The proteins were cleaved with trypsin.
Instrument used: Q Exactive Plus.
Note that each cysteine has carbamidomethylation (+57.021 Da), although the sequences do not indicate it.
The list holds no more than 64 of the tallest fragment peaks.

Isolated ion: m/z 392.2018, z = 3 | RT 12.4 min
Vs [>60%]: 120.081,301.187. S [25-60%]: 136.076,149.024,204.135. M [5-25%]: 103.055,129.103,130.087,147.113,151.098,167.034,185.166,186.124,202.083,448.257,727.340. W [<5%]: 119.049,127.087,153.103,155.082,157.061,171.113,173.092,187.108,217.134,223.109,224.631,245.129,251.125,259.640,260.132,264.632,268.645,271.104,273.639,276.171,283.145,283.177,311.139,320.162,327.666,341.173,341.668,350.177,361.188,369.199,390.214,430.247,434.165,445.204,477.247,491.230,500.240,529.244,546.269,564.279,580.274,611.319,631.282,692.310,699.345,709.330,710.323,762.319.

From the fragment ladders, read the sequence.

In neutral form, the 3+ precursor at m/z 392.2018 has a mass of 1173.584 Da.

y-ion series, C-terminus onward, starting at 19.018 (water plus a proton):
y1 147.113: +128.095 = K
y2 204.135: +57.022 = G
y3 301.187: +97.052 = P
y4 448.257: +147.070 = F
y5 611.319: +163.062 = Y
What remains between the final y ion and the whole peptide (MH+)? 563.27 = a stretch that the mass alone does not identify

With a proton (1.007) as the starting point, the b ladder from the N-terminus reads:
b2 276.171: +275.164 = a gap that may be F + K (this step gives no order)
b3 390.214: +114.043 = N
b4 477.247: +87.033 = S
b5 564.279: +87.032 = S
b6 727.340: +163.061 = Y

Reading, N- to C-terminus: [gap 275.164]NSSYFPGK (unresolved stretches are given as masses).

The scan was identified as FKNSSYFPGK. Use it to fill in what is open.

FK weighs 275.163, for the gap of 275.164.
Total: 1173.582 Da calculated, 1173.584 Da from the precursor.

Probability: 0.99
Identified fragments: 120.08 -> Imm-F; 301.19 -> y3+; 136.08 -> Imm-Y; 204.14 -> y2+; 129.10 -> y1-H2O+; 448.26 -> y4+; 147.11 -> y1+; 151.10 -> y3++; 186.12 -> y2-H2O+; 130.09 -> y1-NH3+; 727.34 -> b6+; 202.08 -> internal-NS; 155.08 -> internal-PG; 283.18 -> y3-H2O+; 611.32 -> y5+; 283.15 -> internal-YF-CO; 217.13 -> internal-FP-CO; 546.27 -> b5-H2O+; 564.28 -> b5+; 430.25 -> y4-H2O+; 276.17 -> b2+; 245.13 -> internal-FP; 224.63 -> y4++; 709.33 -> b6-H2O+; 127.09 -> internal-PG-CO; 273.64 -> b5-H2O++; 710.32 -> b6-NH3+; 390.21 -> b3+; 187.11 -> y2-NH3+; 311.14 -> internal-YF; 699.35 -> a6+; 477.25 -> b4+